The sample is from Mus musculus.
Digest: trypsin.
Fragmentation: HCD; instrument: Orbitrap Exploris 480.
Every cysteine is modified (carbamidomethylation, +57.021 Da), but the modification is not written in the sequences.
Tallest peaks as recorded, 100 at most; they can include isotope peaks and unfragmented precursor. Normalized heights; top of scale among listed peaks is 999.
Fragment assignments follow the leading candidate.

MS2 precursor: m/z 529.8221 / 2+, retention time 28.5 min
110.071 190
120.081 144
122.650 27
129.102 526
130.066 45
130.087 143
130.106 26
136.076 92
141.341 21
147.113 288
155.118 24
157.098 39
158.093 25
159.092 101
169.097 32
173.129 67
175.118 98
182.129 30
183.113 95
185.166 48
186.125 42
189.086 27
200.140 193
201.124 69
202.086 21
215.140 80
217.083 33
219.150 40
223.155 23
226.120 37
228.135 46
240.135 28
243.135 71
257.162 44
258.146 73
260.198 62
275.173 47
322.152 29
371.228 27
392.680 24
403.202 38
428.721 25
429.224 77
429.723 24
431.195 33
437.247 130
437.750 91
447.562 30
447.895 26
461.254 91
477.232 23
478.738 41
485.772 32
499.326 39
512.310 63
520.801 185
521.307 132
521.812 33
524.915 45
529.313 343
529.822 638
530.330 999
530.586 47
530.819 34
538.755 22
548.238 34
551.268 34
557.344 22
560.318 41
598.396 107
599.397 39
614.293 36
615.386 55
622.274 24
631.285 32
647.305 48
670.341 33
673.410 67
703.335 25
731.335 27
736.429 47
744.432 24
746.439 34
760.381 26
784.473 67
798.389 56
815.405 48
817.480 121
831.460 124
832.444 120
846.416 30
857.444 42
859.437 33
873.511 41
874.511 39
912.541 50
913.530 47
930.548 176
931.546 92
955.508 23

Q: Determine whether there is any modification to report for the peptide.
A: No, nothing to report.

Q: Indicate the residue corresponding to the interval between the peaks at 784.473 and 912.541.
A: The interval measures 128.068 and matches glutamine (Q), residue mass 128.059.

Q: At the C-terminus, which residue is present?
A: Lysine [K].

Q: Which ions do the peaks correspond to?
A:
* 129.102 = y_1-H2O
* 130.087 = y_1-NH3
* 130.106 = y_1-H2O+i
* 147.113 = y_1
* 159.092 = imm. W
* 169.097 = b_2-NH3
* 186.125 = b_2
* 257.162 = y_2-H2O
* 258.146 = y_2-NH3
* 275.173 = y_2
* 461.254 = y_3
* 499.326 = b_5
* 529.822 = prec^2
* 560.318 = y_4
* 598.396 = b_6
* 599.397 = b_6+i
* 673.410 = y_5
* 784.473 = b_7
* 873.511 = y_7
* 874.511 = y_7+i
* 912.541 = b_8
* 913.530 = y_8-NH3
* 930.548 = y_8
* 931.546 = y_8+i

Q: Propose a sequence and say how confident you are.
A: {"KGTVLVWQK": "very strong, 99%"}